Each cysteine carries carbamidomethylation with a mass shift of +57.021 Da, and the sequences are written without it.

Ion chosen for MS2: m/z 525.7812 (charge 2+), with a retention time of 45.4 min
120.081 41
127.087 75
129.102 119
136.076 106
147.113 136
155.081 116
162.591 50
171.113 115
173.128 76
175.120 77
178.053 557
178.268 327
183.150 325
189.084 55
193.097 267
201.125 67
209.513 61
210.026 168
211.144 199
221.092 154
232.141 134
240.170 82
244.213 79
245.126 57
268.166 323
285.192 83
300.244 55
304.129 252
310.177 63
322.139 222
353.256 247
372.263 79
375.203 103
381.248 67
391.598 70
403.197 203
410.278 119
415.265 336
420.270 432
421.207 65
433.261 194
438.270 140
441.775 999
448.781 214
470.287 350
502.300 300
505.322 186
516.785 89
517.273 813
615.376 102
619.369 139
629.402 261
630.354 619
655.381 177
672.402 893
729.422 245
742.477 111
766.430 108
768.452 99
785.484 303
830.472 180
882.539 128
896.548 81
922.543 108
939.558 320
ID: GYTVLGVEGR
Conf.: high, 99%
Formula: C46H75N13O15; Calculated monoisotopic mass: 1049.5506 Da; Intensity explained: 25%; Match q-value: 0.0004; From protein: Fatty acid synthase (Fasn, P19096); Residues: 469-478; Protein's organism: Mus musculus; Order not fixed by the main ion series: G1-Y2, G6-E8
Ions assigned: {"136.076": "imm(Y)", "175.120": "y1", "193.097": "a2", "221.092": "b2", "232.141": "y2", "304.129": "b3-H2O", "322.139": "b3", "403.197": "b4-H2O", "421.207": "b4", "517.273": "y5", "630.354": "y6", "729.422": "y7", "830.472": "y8"}

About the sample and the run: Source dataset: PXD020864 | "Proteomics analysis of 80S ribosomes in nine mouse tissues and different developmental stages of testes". The sample under study is from Mus musculus. Experimental condition: material: testis; time: 4 weeks postnatal; extract: 80S ribosome (monosome) proteins. Protein cleavage by trypsin. Peptides were fragmented with HCD and the spectra were recorded on Orbitrap Fusion Lumos.